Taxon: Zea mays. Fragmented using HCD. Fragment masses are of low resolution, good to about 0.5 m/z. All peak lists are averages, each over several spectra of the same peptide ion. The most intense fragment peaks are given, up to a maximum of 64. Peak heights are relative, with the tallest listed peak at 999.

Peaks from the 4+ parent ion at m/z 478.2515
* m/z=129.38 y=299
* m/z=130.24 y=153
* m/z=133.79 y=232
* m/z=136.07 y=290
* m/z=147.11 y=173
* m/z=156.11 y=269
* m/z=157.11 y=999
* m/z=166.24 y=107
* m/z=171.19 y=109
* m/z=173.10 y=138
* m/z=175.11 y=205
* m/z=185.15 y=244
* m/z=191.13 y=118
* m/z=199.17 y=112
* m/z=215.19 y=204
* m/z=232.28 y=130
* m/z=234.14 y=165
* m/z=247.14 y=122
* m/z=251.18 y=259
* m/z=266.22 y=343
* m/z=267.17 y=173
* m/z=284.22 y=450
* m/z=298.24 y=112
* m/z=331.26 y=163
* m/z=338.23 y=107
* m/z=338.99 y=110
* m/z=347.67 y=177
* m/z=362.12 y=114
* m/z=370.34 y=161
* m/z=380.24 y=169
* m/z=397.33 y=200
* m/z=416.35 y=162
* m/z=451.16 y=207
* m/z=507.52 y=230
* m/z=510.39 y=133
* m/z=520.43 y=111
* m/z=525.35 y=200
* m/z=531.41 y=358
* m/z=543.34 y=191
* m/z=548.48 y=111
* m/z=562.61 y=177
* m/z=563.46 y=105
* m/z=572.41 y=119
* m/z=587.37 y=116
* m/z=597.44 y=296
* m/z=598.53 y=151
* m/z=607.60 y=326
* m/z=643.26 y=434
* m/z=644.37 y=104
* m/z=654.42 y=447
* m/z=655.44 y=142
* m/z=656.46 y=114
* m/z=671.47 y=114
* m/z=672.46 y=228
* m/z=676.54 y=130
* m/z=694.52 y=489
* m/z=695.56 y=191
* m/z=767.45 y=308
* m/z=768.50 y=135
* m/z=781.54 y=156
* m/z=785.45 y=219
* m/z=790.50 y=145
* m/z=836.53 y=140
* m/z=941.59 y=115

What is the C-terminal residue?
The residue is lysine (K).

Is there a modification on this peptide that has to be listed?
Yes. Modification(s): carbamidomethylation on C9.

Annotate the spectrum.
y1 at 147.11, y2 at 284.22, y3 at 397.33, y3++ at 199.17, y4 at 510.39, y5 at 597.44, y6 at 694.52, y7 at 781.54, y8 at 941.59, b2 at 185.15, y2-H2O at 266.22, b5-H2O at 572.41, a2 at 157.11, immonium Y at 136.07, y5 isotope at 598.53, y6 isotope at 695.56

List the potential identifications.
1. ALEYLHEIC[Carbamidomethyl]SPSIIHK (99%)